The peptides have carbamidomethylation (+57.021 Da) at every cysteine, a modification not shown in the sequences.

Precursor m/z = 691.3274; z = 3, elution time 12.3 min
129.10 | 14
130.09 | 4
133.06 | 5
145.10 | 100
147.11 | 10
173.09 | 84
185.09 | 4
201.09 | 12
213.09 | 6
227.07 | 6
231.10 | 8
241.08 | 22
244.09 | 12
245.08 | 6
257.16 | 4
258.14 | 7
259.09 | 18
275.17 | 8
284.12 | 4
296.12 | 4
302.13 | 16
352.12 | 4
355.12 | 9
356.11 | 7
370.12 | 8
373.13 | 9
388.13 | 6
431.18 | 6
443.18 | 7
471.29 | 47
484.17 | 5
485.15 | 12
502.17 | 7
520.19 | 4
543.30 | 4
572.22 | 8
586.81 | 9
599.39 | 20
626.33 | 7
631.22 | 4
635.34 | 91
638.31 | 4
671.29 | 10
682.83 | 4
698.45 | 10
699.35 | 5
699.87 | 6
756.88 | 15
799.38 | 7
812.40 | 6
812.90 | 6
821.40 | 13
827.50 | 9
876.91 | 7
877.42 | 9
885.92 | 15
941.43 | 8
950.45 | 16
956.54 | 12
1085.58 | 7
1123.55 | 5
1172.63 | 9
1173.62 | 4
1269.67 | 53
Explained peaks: 129.10 -> y_1-18 | 130.09 -> y_1-17 | 145.10 -> a_2 | 147.11 -> y_1 | 173.09 -> b_2 | 185.09 -> internal PS | 201.09 -> internal AE | 227.07 -> internal ED-18 | 231.10 -> internal EE-28 | 241.08 -> internal EE-18 | 244.09 -> internal DQ | 245.08 -> internal ED | 257.16 -> y_2-18 | 258.14 -> y_2-17 | 259.09 -> internal EE | 275.17 -> y_2 | 284.12 -> b_3-18 | 302.13 -> b_3 | 355.12 -> internal EDQ-18 | 370.12 -> internal EEE-18 | 373.13 -> internal EDQ | 388.13 -> internal EEE | 431.18 -> b_4 | 443.18 -> internal PSEE | 471.29 -> y_4 | 502.17 -> internal EEDQ | 543.30 -> y_9^2+ | 572.22 -> internal PSEEE | 586.81 -> y_10^2+ | 599.39 -> y_5 | 626.33 -> y_11-18^2+ | 635.34 -> y_11^2+ | 671.29 -> internal PSEEEV | 698.45 -> y_6 | 756.88 -> y_13^2+ | 812.40 -> y_14-18^2+ | 812.90 -> y_14-18^2+ 13C | 821.40 -> y_14^2+ | 827.50 -> y_7 | 876.91 -> y_15-18^2+ | 877.42 -> y_15-18^2+ 13C | 885.92 -> y_15^2+ | 941.43 -> y_16-18^2+ | 950.45 -> y_16^2+ | 956.54 -> y_8 | 1085.58 -> y_9 | 1269.67 -> y_11
Candidates:
1. TAEEEDQPSEEEVKPVQK, confident
Elemental formula: C86H138N22O37
Explained intensity: 89%

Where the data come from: Cleavage enzyme: trypsin. The data were collected using HCD fragmentation.